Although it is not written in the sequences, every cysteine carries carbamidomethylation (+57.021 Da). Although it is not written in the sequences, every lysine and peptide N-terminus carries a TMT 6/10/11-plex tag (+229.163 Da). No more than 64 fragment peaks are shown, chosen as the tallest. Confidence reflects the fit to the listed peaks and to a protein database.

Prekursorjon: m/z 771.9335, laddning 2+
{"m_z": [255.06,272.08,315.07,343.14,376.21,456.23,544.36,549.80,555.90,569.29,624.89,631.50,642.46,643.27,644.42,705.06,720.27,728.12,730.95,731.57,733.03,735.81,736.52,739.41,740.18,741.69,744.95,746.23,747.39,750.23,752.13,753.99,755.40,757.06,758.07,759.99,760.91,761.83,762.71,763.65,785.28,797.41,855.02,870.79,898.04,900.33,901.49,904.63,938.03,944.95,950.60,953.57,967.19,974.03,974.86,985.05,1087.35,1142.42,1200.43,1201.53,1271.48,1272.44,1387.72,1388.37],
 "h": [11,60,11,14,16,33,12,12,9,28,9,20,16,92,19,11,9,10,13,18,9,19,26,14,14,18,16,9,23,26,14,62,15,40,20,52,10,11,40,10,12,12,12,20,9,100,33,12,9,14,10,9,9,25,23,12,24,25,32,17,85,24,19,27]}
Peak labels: 272.08 (y2 +PR) | 643.27 (y5 +LEE) | 1087.35 (y9) | 544.36 (y9^2) | 1200.43 (y10 +L) | 343.14 (b1 +I) | 456.23 (b2 +L) | 569.29 (b3 +I) | 785.28 (b5 +SE) | 900.33 (b6 +D) | 1142.42 (b8 +LE) | 1271.48 (b9 +E) | 255.06 (y2-17) | 740.18 (y6-18) | 315.07 (a1) | 762.71 (precursor-18^2) | 644.42 (y5 isotope) | 901.49 (b6 isotope) | 1201.53 (y10 isotope) | 1272.44 (b9 isotope)
Potential peptides:
  ILISEDLEEPR | almost certain
Modifications: only the fixed ones
Chemical formula: C65[13C]4H116N15[15N]O23
Theoretical neutral mass: 1541.8504 Da
Mass error: +1.3 ppm
Explained intensity: 47%
Protein: Low-density lipoprotein receptor-related protein 6 (LRP6, O75581)
Residues: 439-449
Precursor neutral mass: 1541.852 Da

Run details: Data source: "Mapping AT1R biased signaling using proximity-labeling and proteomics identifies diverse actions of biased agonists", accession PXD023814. Species of origin: Homo sapiens. The sample: material: cells (streptavidin-enriched proximity-labeled proteins); genotype: doxycycline-inducible AT1R-APEX overexpression; extract: biotin-streptavidin enrichment; method: TMT multiplexed labeling, Orbitrap. Proteins were digested with trypsin. Fragmentation type: CID. Fragment m/z values are accurate only to about 0.5.